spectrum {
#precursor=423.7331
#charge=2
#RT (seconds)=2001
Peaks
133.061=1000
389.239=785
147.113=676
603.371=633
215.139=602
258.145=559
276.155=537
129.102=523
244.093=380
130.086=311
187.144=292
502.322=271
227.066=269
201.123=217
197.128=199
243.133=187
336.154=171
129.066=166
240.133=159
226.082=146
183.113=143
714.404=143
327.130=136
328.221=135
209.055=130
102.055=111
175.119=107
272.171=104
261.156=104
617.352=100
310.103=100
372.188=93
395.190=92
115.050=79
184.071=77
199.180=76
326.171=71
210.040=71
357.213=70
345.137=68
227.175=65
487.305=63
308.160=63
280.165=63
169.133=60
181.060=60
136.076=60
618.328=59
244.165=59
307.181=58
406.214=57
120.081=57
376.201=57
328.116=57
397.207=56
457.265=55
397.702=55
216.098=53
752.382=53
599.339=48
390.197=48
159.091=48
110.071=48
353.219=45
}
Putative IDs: {"DQTILEK": "99%"}
Formula: C36H63N9O14
Error: +2.6 ppm
Matched intensity: 64%
Bonds covered: 5 of 6
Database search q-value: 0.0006
Protein: Protein FAM76B (FAM76B, Q5HYJ3)
Species: Homo sapiens
Observed mass: 845.452 Da
Interpreted peaks: 147.113: y1+ | 276.155: y2+ | 389.239: y3+ | 502.322: y4+ | 603.371: y5+ | 244.093: b2+ | 345.137: b3+ | 129.102: y1-H2O+ | 130.086: y1-NH3+ | 258.145: y2-H2O+ | 714.404: y6-NH3+ | 357.213: y6-H2O++ | 226.082: b2-H2O+ | 227.066: b2-NH3+ | 327.130: b3-H2O+ | 328.116: b3-NH3+ | 216.098: a2+ | 187.144: int TI-CO | 197.128: int TI-H2O | 199.180: int IL-CO | 215.139: int TI | 227.175: int IL | 243.133: int LE | 328.221: int TIL | 457.265: int TILE | 102.055: imm. E

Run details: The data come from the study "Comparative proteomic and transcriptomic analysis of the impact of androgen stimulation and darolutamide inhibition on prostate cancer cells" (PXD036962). Origin (species): Homo sapiens. Conditions of this sample: strain: VCaP; material: prostate cancer cell line. Digestion: trypsin. Acquired on Q Exactive Plus with HCD.